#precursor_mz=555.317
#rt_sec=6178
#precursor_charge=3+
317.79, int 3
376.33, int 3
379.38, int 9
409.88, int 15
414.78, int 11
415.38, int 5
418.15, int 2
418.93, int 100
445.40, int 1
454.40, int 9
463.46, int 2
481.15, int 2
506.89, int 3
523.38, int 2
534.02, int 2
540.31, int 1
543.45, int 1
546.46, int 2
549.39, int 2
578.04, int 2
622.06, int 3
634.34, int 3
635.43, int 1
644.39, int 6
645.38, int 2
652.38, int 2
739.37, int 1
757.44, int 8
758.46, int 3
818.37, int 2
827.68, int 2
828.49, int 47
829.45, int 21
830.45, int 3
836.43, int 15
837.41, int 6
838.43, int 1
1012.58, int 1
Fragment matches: 376.33 (y(1)), 379.38 (b(5) 2+), 409.88 (y(5)-H2O 2+), 414.78 (b(6) 2+), 418.93 (y(5) 2+), 454.40 (y(6) 2+ or b(7)-H2O 2+), 506.89 (b(8) 2+), 523.38 (y(2)), 546.46 (y(8) 2+), 634.34 (y(3)-H2O), 635.43 (y(3)-H2O iso1), 644.39 (b(4)), 645.38 (b(4) iso1), 652.38 (y(3)), 757.44 (b(5)), 758.46 (b(5) iso1), 828.49 (b(6)), 829.45 (b(6) iso1), 836.43 (y(5)), 837.41 (y(5) iso1), 1012.58 (b(8))
Likeliest peptide: (tmt)-EITALAPST(fo)M(ox)K(tmt) - 90%
Modified residues: a TMT 6/10/11-plex tag on the N-terminus, formylation on T9, oxidation on M10 and a TMT 6/10/11-plex tag on K11
Monoisotopic mass: 1662.9268 Da
Matched intensity: 88%
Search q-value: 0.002
Observed mass: 1662.929 Da
Order not fixed by the main ion series: E1-T3, P7-S8

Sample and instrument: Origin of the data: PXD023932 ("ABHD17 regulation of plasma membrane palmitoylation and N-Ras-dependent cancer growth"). Material from Homo sapiens was analysed. Recorded for this sample: strain: OCI-AML3; material: cells. Proteins were digested with trypsin. The peptide ions were fragmented by CID. The fragment scans are low resolution (about ±0.5 m/z).